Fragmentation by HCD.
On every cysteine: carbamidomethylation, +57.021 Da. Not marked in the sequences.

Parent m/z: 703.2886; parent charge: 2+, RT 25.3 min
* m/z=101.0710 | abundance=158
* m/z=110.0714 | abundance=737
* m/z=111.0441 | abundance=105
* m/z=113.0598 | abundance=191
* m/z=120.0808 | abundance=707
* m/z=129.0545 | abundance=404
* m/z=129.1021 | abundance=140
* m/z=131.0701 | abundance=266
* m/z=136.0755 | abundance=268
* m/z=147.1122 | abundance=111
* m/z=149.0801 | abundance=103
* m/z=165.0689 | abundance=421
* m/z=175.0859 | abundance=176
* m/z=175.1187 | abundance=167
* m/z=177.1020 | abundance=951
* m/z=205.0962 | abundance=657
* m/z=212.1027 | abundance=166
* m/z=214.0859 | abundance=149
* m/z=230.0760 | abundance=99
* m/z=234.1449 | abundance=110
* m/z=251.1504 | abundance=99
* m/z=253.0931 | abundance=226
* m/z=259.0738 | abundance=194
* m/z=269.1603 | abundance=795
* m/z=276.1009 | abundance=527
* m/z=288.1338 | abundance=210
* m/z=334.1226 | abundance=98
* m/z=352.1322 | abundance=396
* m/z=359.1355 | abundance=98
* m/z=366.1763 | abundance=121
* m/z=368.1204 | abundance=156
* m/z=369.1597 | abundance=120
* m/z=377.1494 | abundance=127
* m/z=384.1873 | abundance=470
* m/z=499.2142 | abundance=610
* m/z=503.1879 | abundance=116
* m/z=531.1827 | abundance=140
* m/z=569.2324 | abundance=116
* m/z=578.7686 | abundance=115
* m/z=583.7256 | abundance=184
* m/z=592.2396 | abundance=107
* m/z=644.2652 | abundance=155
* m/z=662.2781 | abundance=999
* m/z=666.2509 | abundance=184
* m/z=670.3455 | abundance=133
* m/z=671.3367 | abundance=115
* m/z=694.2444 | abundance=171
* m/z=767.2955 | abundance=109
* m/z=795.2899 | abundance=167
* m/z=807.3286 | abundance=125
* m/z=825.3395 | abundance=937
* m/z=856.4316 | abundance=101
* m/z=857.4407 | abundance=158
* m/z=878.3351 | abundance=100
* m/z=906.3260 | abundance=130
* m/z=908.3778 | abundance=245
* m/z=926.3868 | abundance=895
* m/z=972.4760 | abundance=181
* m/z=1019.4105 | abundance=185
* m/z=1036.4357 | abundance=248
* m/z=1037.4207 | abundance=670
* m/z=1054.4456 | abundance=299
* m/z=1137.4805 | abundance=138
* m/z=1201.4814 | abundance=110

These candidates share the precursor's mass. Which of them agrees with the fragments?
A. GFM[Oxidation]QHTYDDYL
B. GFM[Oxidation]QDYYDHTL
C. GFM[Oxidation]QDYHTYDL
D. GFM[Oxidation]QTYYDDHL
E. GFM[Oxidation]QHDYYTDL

D fits best. How many b and y ions match? 5 for A, 5 for B, 5 for C, 10 for D and 5 for E.

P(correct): 0.99
Labelled peaks: 101.0710: immonium Q | 110.0714: immonium H | 120.0808: immonium F | 136.0755: immonium Y | 177.1020: a2 | 205.0962: b2 | 251.1504: y2-H2O | 253.0931: int. DH | 269.1603: y2 | 276.1009: int. M[Oxidation]Q | 288.1338: b3-CH4SO | 334.1226: b3-H2O | 352.1322: b3 | 359.1355: int. M[Oxidation]QT-H2O | 366.1763: y3-H2O | 368.1204: int. DDH | 377.1494: int. M[Oxidation]QT | 384.1873: y3 | 499.2142: y4 | 531.1827: int. YDDH | 592.2396: y9-H2O++ | 644.2652: y5-H2O | 662.2781: y5 | 807.3286: y6-H2O | 825.3395: y6 | 908.3778: y7-H2O | 926.3868: y7 | 1036.4357: y8-H2O | 1037.4207: y8-NH3 | 1054.4456: y8 | 1137.4805: y9-CH4SO | 1201.4814: y9